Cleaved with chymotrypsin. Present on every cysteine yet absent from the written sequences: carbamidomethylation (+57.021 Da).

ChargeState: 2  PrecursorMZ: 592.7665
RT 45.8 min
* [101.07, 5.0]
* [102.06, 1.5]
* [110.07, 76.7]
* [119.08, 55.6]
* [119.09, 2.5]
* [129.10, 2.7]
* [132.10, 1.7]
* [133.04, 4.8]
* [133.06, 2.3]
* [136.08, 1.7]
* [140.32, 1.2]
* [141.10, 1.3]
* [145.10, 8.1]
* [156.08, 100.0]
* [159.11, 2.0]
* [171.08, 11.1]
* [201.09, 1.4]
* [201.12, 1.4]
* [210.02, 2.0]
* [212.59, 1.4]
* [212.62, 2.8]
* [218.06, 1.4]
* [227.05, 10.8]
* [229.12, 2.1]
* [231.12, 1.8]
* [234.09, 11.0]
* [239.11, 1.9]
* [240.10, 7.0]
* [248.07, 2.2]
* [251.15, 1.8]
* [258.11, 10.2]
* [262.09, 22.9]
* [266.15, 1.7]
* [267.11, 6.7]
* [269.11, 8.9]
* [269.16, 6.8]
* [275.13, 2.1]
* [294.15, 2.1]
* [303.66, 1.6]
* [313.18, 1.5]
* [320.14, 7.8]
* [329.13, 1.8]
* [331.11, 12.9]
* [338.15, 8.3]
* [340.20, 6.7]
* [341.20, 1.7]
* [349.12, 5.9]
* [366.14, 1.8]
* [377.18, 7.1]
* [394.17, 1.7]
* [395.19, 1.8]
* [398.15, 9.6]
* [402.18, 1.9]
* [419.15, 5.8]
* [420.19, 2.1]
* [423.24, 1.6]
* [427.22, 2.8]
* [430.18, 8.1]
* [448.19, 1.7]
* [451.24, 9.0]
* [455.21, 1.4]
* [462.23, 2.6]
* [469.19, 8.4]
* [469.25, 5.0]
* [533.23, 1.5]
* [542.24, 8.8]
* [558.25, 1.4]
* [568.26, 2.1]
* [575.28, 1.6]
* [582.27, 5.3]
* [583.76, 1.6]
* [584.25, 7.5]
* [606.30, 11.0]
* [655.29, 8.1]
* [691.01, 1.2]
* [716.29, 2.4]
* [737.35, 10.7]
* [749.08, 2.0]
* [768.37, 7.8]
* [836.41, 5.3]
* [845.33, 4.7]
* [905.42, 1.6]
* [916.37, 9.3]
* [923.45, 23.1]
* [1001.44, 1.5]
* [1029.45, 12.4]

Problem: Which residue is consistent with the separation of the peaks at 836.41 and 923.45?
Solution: The observed gap, 87.04, agrees with the residue mass of serine (S), 87.03.

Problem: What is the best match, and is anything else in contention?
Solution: TCSVMHEALH
Confidence in the match: 99%

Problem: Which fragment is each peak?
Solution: {"y(1)": 156.08, "Imm-H": 110.07, "y(8)": 923.45, "b(2)": 262.09, "b(3)-H2O": 331.11, "b(9)": 1029.45, "a(2)": 234.09, "y(5)": 606.30, "y(6)": 737.35, "int. MHE": 398.15, "b(8)": 916.37, "y(4)-H2O": 451.24, "int. MH": 269.11, "y(9)²⁺": 542.24, "int. MHEA": 469.19, "int. HEA": 338.15, "b(4)-H2O": 430.18, "int. HEA-H2O": 320.14, "precursor-NH3²⁺": 584.25, "y(2)": 269.16, "y(3)": 340.20, "int. HE": 267.11, "b(3)": 349.12, "y(7)": 836.41, "y(4)": 469.25, "Imm-C(cam)": 133.04, "b(7)": 845.33, "y(8)²⁺": 462.23, "b(6)": 716.29, "int. CS": 248.07, "a(4)": 420.19, "y(2)-H2O": 251.15, "b(4)": 448.19, "precursor-H2O²⁺": 583.76, "y(5)²⁺": 303.66, "y(8)-H2O": 905.42, "Imm-E": 102.06, "y(9)-H2O²⁺": 533.23, "int. EA": 201.09, "int. SVMH": 455.21}

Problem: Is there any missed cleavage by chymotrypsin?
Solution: The sequence shows 1: after L9.

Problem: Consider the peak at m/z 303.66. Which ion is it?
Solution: Peak m/z 303.66 -> y(5)²⁺: the last 5 residues (HEALH), charge 2+.

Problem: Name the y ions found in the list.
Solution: y1, y2, y3, y4, y5, y6, y7, y8 and y9.

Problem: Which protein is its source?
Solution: Ig gamma chain C region (P01870, Oryctolagus cuniculus), residues 300 to 309; number of other genes with the same peptide: 1.